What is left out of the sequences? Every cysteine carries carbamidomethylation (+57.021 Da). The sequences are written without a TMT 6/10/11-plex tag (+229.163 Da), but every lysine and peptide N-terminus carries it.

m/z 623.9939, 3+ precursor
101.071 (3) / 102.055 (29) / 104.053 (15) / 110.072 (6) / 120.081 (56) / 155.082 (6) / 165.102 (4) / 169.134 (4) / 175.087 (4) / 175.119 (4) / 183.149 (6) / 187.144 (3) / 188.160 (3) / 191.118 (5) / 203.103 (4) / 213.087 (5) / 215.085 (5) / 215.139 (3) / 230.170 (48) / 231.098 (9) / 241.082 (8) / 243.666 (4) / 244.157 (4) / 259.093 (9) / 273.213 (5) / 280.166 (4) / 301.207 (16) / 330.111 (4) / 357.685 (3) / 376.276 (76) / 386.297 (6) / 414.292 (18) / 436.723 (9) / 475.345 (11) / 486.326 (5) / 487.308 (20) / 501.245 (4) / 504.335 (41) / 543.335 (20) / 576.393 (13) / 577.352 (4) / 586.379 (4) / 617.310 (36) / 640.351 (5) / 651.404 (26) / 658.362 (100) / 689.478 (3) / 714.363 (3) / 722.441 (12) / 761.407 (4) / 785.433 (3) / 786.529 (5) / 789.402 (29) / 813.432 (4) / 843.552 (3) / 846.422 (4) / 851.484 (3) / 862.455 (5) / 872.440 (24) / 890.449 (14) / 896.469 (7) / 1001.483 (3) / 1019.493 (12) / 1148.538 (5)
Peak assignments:
mz,ion
658.362,b(4)+
376.276,y(1)+
120.081,F immonium
230.170,cleaved tag
504.335,y(2)+
789.402,b(5)+
102.055,E immonium
651.404,y(3)+
872.440,b(6)-H2O+
543.335,b(3)+
487.308,y(2)-NH3+
414.292,b(2)+
301.207,b(1)+
104.053,M immonium
890.449,b(6)+
722.441,y(4)+
1019.493,b(7)+
231.098,internal TE
259.093,internal EE
241.082,internal EE-H2O
386.297,a(2)+
273.213,a(1)+
1148.538,b(8)+
486.326,y(2)-H2O+
862.455,a(6)+
213.087,internal TE-H2O
640.351,b(4)-H2O+
761.407,a(5)+
203.103,internal TE-CO
244.157,y(2)-NH3++
101.071,Q immonium
851.484,y(5)+
1001.483,b(7)-H2O+
Match: AIEDMTEEAFQK [very high, 99%]
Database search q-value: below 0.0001
Protein match: Insulin-degrading enzyme (Ide, Q9JHR7)
Residues: 873-884
Precursor neutral mass: 1868.960 Da
Order taken from the database: none
Apparently also in the isolation window: GQSDPVTIGPLTVK, 3+, precursor 624.04. Ions: y(2)+ 475.345, y(3)+ 576.393, b(4)+ 617.310, y(4)+ 689.478, b(5)+ 714.363, y(5)+ 786.529, b(6)+ 813.432, y(6)+ 843.552

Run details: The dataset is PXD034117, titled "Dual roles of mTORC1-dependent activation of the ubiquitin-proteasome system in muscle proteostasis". The sample material stems from Mus musculus. The sample: material: skeletal muscle. Digestion enzyme: trypsin. Measurements were performed with Q Exactive HF as the instrument.